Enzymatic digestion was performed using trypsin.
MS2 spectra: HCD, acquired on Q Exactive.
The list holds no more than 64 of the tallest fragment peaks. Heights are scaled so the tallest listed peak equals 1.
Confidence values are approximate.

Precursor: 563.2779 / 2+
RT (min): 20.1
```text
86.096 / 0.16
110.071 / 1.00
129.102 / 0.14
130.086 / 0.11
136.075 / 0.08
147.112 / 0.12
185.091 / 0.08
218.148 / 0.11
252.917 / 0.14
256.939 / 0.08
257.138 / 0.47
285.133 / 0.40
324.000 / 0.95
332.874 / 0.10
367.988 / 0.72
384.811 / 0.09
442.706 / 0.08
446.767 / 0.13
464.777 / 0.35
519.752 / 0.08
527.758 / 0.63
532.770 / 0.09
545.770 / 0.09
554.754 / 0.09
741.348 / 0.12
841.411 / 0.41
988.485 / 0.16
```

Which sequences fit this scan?
HFFYANQAK, 0.99

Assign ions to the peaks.
ion	m/z
imm H	110.071
y1-H2O	129.102
y1-NH3	130.086
imm Y	136.075
y1	147.112
y2	218.148
a2	257.138
b2	285.133
p-NH3++	554.754
y7	841.411
y8	988.485

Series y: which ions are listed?
y1, y2, y7 and y8.

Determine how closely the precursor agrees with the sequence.
The expected m/z is 563.2774, making the error +0.8 ppm.

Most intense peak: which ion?
mz=110.071; ion=imm H; description=the immonium ion of histidine

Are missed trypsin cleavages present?
Missed sites: 0.